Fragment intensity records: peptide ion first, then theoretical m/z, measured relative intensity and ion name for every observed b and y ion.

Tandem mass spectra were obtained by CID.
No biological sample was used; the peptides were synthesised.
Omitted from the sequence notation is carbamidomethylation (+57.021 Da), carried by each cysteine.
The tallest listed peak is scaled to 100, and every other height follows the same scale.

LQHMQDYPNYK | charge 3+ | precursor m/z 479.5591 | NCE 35
- 147.113 (2.9) (y_1)
- 242.150 (3.8) (b_2)
- 255.628 (1.7) (b_4²⁺)
- 261.140 (13.1) (y_4²⁺)
- 310.176 (4.9) (y_2)
- 319.658 (7.9) (b_5²⁺)
- 342.671 (8.6) (y_5²⁺)
- 377.171 (24.3) (b_6²⁺)
- 379.209 (29.1) (b_3)
- 400.185 (11.3) (y_6²⁺)
- 424.219 (5.0) (y_3)
- 458.703 (29.5) (b_7²⁺)
- 464.214 (13.5) (y_7²⁺)
- 507.229 (2.7) (b_8²⁺)
- 510.249 (4.4) (b_4)
- 521.272 (100.0) (y_4)
- 529.734 (9.5) (y_8²⁺)
- 564.251 (4.3) (b_9²⁺)
- 598.264 (21.0) (y_9²⁺)
- 638.308 (5.9) (b_5)
- 645.782 (7.9) (b_10²⁺)
- 662.293 (25.0) (y_10²⁺)
- 684.335 (19.2) (y_5)
- 753.335 (11.6) (b_6)
- 799.362 (14.0) (y_6)
- 916.398 (7.0) (b_7)
- 927.421 (0.5) (y_7)
- 1013.451 (0.4) (b_8)

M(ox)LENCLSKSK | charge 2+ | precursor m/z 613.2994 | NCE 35
- 234.145 (29.6) (y_2)
- 261.127 (32.6) (b_2)
- 362.240 (13.2) (y_3)
- 390.169 (30.3) (b_3)
- 418.718 (4.7) (y_7²⁺)
- 449.272 (35.2) (y_4)
- 483.240 (15.0) (y_8²⁺)
- 496.731 (1.1) (b_8²⁺)
- 504.212 (8.2) (b_4)
- 539.782 (17.1) (y_9²⁺)
- 540.247 (17.1) (b_9²⁺)
- 562.356 (21.1) (y_5)
- 664.243 (12.2) (b_5)
- 722.387 (26.8) (y_6)
- 777.327 (13.2) (b_6)
- 836.429 (100.0) (y_7)
- 864.359 (11.3) (b_7)
- 965.472 (85.8) (y_8)
- 992.454 (17.2) (b_8)
- 1078.556 (8.8) (y_9)
- 1079.486 (25.1) (b_9)

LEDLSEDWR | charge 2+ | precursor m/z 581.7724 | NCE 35
- 175.119 (1.5) (y_1)
- 243.134 (30.8) (b_2)
- 358.161 (34.1) (b_3)
- 361.198 (13.2) (y_2)
- 403.196 (0.9) (y_6²⁺)
- 460.709 (1.6) (y_7²⁺)
- 471.245 (22.6) (b_4)
- 476.225 (17.2) (y_3)
- 525.230 (3.0) (y_8²⁺)
- 558.277 (11.8) (b_5)
- 605.268 (26.5) (y_4)
- 687.320 (5.5) (b_6)
- 692.300 (77.9) (y_5)
- 802.346 (8.5) (b_7)
- 805.384 (19.7) (y_6)
- 920.411 (100.0) (y_7)
- 988.426 (3.5) (b_8)
- 1049.453 (4.6) (y_8)

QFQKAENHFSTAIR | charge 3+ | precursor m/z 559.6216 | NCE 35
- 175.119 (5.3) (y_1)
- 180.124 (0.5) (y_3²⁺)
- 274.164 (1.2) (y_5²⁺)
- 276.134 (5.4) (b_2)
- 288.203 (1.9) (y_2)
- 302.166 (0.6) (b_5²⁺)
- 359.240 (12.1) (y_3)
- 404.193 (4.8) (b_3)
- 416.227 (18.9) (y_7²⁺)
- 423.709 (4.0) (b_7²⁺)
- 460.288 (15.7) (y_4)
- 473.249 (61.0) (y_8²⁺)
- 492.238 (17.1) (b_8²⁺)
- 532.288 (9.8) (b_4)
- 537.770 (30.6) (y_9²⁺)
- 547.320 (100.0) (y_5)
- 565.773 (2.2) (b_9²⁺)
- 573.289 (26.2) (y_10²⁺)
- 603.325 (2.3) (b_5)
- 609.289 (3.4) (b_10²⁺)
- 637.336 (28.3) (y_11²⁺)
- 659.812 (1.9) (b_11²⁺)
- 694.388 (63.9) (y_6)
- 695.331 (26.6) (b_12²⁺)
- 701.365 (32.5) (y_12²⁺)
- 732.367 (10.9) (b_6)
- 751.873 (5.7) (b_13²⁺)
- 774.900 (4.9) (y_13²⁺)
- 831.447 (4.3) (y_7)
- 846.410 (2.2) (b_7)
- 945.490 (1.9) (y_8)
- 983.469 (0.4) (b_8)
- 1074.533 (0.6) (y_9)
- 1145.570 (0.3) (y_10)

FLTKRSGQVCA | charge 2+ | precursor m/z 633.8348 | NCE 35
- 250.086 (47.7) (y_2)
- 261.160 (27.0) (b_2)
- 323.705 (0.2) (b_5²⁺)
- 349.154 (15.8) (y_3)
- 362.207 (13.3) (b_3)
- 367.221 (0.1) (b_6²⁺)
- 389.187 (0.1) (y_7²⁺)
- 453.235 (9.0) (y_8²⁺)
- 459.761 (37.2) (b_8²⁺)
- 477.213 (2.6) (y_4)
- 490.302 (2.1) (b_4)
- 503.759 (100.0) (y_9²⁺)
- 509.296 (39.1) (b_9²⁺)
- 534.234 (5.5) (y_5)
- 560.301 (27.2) (y_10²⁺)
- 589.311 (96.5) (b_10²⁺)
- 621.266 (8.4) (y_6)
- 646.404 (22.4) (b_5)
- 733.436 (10.9) (b_6)
- 777.367 (48.5) (y_7)
- 790.457 (14.4) (b_7)
- 905.462 (24.6) (y_8)
- 918.516 (59.6) (b_8)
- 1006.510 (69.7) (y_9)
- 1017.584 (97.3) (b_9)
- 1119.594 (0.7) (y_10)

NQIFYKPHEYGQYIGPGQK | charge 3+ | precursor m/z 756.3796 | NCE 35
- 243.109 (40.4) (b_2)
- 275.171 (3.7) (y_2)
- 300.179 (2.0) (y_6²⁺)
- 332.193 (1.2) (y_3)
- 356.193 (54.7) (b_3)
- 429.246 (18.3) (y_4)
- 446.240 (3.9) (b_7²⁺)
- 474.251 (5.0) (y_9²⁺)
- 486.267 (61.1) (y_5)
- 503.261 (20.4) (b_4)
- 555.783 (2.5) (y_10²⁺)
- 579.291 (19.2) (b_9²⁺)
- 599.351 (40.7) (y_6)
- 620.304 (6.5) (y_11²⁺)
- 660.822 (26.5) (b_10²⁺)
- 666.325 (16.8) (b_5)
- 688.833 (11.0) (y_12²⁺)
- 689.333 (30.4) (b_11²⁺)
- 737.360 (100.0) (y_13²⁺)
- 762.414 (18.2) (y_7)
- 794.420 (6.4) (b_6)
- 834.894 (11.7) (b_13²⁺)
- 890.473 (17.0) (y_8)
- 891.436 (44.9) (b_14²⁺)
- 891.472 (44.9) (b_7)
- 919.947 (22.8) (b_15²⁺)
- 947.495 (76.5) (y_9)
- 968.473 (4.5) (b_16²⁺)
- 996.984 (5.9) (b_17²⁺)
- 1028.531 (14.4) (b_8)
- 1077.044 (6.0) (y_18²⁺)
- 1110.558 (42.5) (y_10)
- 1157.574 (2.8) (b_9)
- 1239.600 (16.8) (y_11)
- 1320.637 (2.3) (b_10)
- 1376.659 (5.3) (y_12)
- 1377.659 (3.7) (b_11)
- 1473.712 (25.6) (y_13)
- 1505.717 (0.4) (b_12)
- 1601.807 (0.6) (y_14)
- 1781.865 (0.5) (b_14)